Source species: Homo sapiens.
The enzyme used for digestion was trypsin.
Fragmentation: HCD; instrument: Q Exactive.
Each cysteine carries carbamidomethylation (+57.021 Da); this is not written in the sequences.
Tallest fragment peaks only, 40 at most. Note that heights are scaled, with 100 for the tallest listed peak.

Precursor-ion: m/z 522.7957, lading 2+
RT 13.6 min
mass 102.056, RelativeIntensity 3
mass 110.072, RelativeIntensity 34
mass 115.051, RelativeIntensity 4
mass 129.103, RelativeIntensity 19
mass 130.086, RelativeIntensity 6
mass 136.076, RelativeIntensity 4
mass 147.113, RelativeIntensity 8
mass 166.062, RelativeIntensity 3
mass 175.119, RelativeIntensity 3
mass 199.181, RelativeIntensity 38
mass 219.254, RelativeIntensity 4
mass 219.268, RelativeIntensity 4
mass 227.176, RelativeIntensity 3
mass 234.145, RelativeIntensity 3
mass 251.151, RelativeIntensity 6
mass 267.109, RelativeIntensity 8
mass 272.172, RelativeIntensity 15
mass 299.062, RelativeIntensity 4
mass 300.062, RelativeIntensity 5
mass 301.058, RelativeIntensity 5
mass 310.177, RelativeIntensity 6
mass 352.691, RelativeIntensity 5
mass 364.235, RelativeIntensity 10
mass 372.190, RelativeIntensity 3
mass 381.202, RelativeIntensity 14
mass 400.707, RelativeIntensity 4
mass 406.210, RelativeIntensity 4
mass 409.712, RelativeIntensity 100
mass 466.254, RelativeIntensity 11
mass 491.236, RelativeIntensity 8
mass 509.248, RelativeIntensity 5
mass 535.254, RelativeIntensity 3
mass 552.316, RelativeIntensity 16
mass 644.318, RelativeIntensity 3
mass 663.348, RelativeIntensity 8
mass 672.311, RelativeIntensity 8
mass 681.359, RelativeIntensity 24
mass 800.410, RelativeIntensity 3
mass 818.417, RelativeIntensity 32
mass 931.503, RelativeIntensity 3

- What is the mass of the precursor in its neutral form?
  1043.577 Da, obtained as 2 × (m/z − 1.00728).

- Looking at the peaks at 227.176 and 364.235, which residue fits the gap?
  Here the gap is 137.059, a match for histidine (H) with its residue mass of 137.059.

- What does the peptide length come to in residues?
  A total of 7 residues.

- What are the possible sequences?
    IIHEK[GG]YK: 99%

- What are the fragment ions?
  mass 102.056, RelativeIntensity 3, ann imm. E
mass 110.072, RelativeIntensity 34, ann imm. H
mass 115.051, RelativeIntensity 4, ann ?
mass 129.103, RelativeIntensity 19, ann y1-H2O
mass 130.086, RelativeIntensity 6, ann y1-NH3
mass 136.076, RelativeIntensity 4, ann imm. Y
mass 147.113, RelativeIntensity 8, ann y1
mass 166.062, RelativeIntensity 3, ann ?
mass 175.119, RelativeIntensity 3, ann ?
mass 199.181, RelativeIntensity 38, ann a2
mass 219.254, RelativeIntensity 4, ann ?
mass 219.268, RelativeIntensity 4, ann ?
mass 227.176, RelativeIntensity 3, ann b2
mass 234.145, RelativeIntensity 3, ann ?
mass 251.151, RelativeIntensity 6, ann int IH
mass 267.109, RelativeIntensity 8, ann int HE
mass 272.172, RelativeIntensity 15, ann ?
mass 299.062, RelativeIntensity 4, ann ?
mass 300.062, RelativeIntensity 5, ann ?
mass 301.058, RelativeIntensity 5, ann ?
mass 310.177, RelativeIntensity 6, ann y2
mass 352.691, RelativeIntensity 5, ann ?
mass 364.235, RelativeIntensity 10, ann b3
mass 372.190, RelativeIntensity 3, ann int EK[GG]
mass 381.202, RelativeIntensity 14, ann ?
mass 400.707, RelativeIntensity 4, ann y5-H2O²⁺
mass 406.210, RelativeIntensity 4, ann int K[GG]Y
mass 409.712, RelativeIntensity 100, ann y5²⁺
mass 466.254, RelativeIntensity 11, ann y6²⁺
mass 491.236, RelativeIntensity 8, ann int HEK[GG]-H2O
mass 509.248, RelativeIntensity 5, ann int HEK[GG]
mass 535.254, RelativeIntensity 3, ann int EK[GG]Y
mass 552.316, RelativeIntensity 16, ann y3
mass 644.318, RelativeIntensity 3, ann ?
mass 663.348, RelativeIntensity 8, ann y4-H2O
mass 672.311, RelativeIntensity 8, ann int HEK[GG]Y
mass 681.359, RelativeIntensity 24, ann y4
mass 800.410, RelativeIntensity 3, ann y5-H2O
mass 818.417, RelativeIntensity 32, ann y5
mass 931.503, RelativeIntensity 3, ann y6

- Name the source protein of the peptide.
  DNA-directed RNA polymerase III subunit RPC1 (POLR3A, O14802), residues 174 to 180.